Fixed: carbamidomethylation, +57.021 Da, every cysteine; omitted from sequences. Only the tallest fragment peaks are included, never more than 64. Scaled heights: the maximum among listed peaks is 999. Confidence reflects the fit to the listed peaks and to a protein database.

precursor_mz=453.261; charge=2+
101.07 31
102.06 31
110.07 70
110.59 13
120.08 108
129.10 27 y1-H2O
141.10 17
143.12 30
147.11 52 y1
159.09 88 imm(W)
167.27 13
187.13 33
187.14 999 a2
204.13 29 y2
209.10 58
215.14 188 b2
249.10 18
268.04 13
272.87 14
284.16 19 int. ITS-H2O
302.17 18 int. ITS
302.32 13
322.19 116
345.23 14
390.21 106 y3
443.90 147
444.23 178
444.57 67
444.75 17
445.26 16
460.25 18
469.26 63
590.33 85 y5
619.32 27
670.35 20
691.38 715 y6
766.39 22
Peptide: TITSLWGK, probability 0.98
Share of listed intensity explained: 67%
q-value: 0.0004
Measured neutral mass: 904.507 Da
Peptide ends: one end was not made by the enzyme
Order taken from the database: T1-I2, S4-L5

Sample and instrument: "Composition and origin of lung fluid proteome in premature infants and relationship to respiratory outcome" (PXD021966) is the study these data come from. Sample source (organism): Homo sapiens. Recorded for this sample: material: tracheal aspirate; clinical group: intubated premature infant with lung injury. The protein sample was treated with trypsin for digestion. These are HCD spectra acquired on Q Exactive.